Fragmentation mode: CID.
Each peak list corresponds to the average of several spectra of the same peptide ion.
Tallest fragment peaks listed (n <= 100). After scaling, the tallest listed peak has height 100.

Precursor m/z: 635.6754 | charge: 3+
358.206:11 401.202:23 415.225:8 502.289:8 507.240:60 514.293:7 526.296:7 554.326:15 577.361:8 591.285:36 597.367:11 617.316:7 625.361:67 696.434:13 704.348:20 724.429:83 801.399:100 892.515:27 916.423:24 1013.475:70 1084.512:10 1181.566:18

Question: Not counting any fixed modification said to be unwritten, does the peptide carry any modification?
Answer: Nope.

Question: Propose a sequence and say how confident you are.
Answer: PLFPVAVPAPDPSDEVVR (0.99)

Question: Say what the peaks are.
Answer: 801.399 is y7+, 724.429 is b7+, 1013.475 is y9+, 625.361 is b6+, 507.240 is y9++, 591.285 is y11++, 892.515 is b9+, 916.423 is y8+, 401.202 is y7++, 704.348 is y6+, 1181.566 is y11+, 554.326 is b5+, 696.434 is a7+, 358.206 is b3+, 597.367 is a6+, 1084.512 is y10+, 502.289 is y4+, 415.225 is int. FPVA, 617.316 is y5+